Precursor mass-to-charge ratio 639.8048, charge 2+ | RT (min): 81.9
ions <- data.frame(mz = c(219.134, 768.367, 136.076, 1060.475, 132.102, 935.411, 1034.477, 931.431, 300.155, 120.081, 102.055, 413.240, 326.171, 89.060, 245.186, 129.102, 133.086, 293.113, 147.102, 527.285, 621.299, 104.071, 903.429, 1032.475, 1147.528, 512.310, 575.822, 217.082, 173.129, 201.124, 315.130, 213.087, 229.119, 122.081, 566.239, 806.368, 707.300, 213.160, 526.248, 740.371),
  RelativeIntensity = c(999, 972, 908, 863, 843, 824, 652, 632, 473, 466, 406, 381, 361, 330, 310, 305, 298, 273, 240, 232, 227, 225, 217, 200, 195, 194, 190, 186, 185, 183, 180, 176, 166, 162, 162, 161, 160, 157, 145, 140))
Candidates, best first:
  REFSTFYESL (confident, 99%)
Mods: none
Formula: C59H83N13O19
Intensity explained: 51%
Bonds covered: 5 of 9
Source protein: Serine-protein kinase ATM (ATM, Q13315)
Location: 2138-2147
Protein's organism: Homo sapiens
Annotation: 132.10 -> y1; 219.13 -> y2; 621.30 -> b5; 768.37 -> b6; 931.43 -> b7; 1060.48 -> b8; 201.12 -> y2-H2O; 740.37 -> a6; 1032.48 -> a8; 217.08 -> int ES; 293.11 -> int YE; 102.06 -> immonium E; 120.08 -> immonium F; 136.08 -> immonium Y

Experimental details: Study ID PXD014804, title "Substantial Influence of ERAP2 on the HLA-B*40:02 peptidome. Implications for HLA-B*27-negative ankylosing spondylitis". The sample under study is from Homo sapiens. The sample: strain: HMy2.C1R transfected with HLA-B*40:02; material: B lymphoblastoid cells; extract: HLA class I-bound peptides (W6/32 immunoaffinity, acid elution). Take into account that no protease digestion was applied to these peptides. MS2 spectra: HCD, acquired on Q Exactive.